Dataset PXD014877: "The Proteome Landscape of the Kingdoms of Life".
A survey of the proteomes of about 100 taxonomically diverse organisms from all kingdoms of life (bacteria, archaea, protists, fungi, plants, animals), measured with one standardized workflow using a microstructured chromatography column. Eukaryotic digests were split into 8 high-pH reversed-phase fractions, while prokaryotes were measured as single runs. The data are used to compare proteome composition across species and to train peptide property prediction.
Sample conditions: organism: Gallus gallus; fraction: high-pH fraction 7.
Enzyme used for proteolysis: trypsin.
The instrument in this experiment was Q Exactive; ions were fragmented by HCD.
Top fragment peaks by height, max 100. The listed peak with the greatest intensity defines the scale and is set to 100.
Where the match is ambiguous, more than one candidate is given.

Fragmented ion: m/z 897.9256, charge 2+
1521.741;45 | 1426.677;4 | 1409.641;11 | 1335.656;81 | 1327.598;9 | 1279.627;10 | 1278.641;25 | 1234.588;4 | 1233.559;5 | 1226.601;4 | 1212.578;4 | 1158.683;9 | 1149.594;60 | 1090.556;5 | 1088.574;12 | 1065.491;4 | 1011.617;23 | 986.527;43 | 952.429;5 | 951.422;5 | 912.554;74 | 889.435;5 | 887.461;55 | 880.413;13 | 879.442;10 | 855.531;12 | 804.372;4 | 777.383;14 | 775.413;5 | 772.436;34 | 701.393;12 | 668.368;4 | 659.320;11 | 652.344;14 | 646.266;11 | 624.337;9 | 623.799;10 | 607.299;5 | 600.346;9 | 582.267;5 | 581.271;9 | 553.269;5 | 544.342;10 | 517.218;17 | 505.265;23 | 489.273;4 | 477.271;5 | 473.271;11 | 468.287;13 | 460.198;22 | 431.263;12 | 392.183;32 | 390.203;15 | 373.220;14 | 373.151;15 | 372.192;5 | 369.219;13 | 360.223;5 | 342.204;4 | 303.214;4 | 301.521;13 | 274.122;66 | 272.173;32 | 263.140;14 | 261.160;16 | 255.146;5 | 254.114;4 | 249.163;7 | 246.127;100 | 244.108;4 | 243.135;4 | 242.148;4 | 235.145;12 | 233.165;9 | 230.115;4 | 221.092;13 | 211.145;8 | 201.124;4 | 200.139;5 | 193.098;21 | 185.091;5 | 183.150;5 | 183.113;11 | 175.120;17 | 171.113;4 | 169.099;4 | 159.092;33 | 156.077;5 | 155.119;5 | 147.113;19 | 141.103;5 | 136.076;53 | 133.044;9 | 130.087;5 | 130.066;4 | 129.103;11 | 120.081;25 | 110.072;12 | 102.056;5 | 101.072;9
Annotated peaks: {"102.056": "immonium E", "133.044": "a1", "136.076": "immonium Y", "159.092": "immonium W", "175.120": "y1", "235.145": "int(YV-CO)", "244.108": "int(WG)", "246.127": "a2", "255.146": "y2-NH3", "263.140": "int(YV)", "272.173": "y2", "274.122": "b2", "373.151": "int(WGE)", "373.220": "y3", "392.183": "int(EYV)", "460.198": "b3", "468.287": "y4-H2O", "517.218": "b4", "600.346": "y5", "646.266": "b5", "659.320": "y12-H2O^2+", "701.393": "y6", "772.436": "y7", "887.461": "y8", "986.527": "y9", "1149.594": "y10", "1278.641": "y11", "1335.656": "y12", "1521.741": "y13"}
Interpretation: C(cam)LWGEYVDATNLTPR - 95%
PTMs: carbamidomethylation on C1
Molecular formula: C79H119N21O25S
Calculated monoisotopic mass: 1793.8407 Da
Error: -2.2 ppm
Bonds covered: 12 of 14
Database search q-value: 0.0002
Observed mass: 1793.837 Da
Peptide ends: one end was not made by the enzyme